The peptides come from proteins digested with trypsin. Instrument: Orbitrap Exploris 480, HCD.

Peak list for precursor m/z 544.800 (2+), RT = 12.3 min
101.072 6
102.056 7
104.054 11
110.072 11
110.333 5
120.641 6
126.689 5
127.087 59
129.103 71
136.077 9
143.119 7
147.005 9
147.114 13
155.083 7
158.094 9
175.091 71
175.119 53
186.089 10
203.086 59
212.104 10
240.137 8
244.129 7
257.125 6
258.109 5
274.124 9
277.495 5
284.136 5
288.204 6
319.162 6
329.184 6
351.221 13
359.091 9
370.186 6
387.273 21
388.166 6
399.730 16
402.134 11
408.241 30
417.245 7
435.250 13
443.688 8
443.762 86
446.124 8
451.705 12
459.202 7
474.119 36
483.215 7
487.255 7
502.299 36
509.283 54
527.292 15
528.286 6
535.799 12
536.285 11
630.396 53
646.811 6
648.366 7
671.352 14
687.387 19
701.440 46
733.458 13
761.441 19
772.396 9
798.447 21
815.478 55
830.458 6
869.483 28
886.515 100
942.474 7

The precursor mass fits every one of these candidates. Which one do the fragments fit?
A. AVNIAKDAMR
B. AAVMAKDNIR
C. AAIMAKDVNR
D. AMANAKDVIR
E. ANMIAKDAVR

Answer: D

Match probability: 99%
Assigned peaks: 886.515 -> y8 | 443.762 -> y8^2+ | 175.091 -> a2 | 203.086 -> b2 | 815.478 -> y7 | 509.283 -> y9^2+ | 175.119 -> y1 | 630.396 -> y5 | 701.440 -> y6 | 502.299 -> y4 | 408.241 -> y7^2+ | 869.483 -> y8-NH3 | 387.273 -> y3 | 798.447 -> y7-NH3 | 399.730 -> y7-NH3^2+ | 435.250 -> y8-NH3^2+ | 351.221 -> y6^2+ | 535.799 -> prec-H2O^2+ | 104.054 -> imm. M | 536.285 -> prec-NH3^2+ | 186.089 -> int AN | 274.124 -> b3 | 158.094 -> y1-NH3 | 459.202 -> b5 | 244.129 -> int KD | 257.125 -> int ANA | 388.166 -> b4 | 288.204 -> y2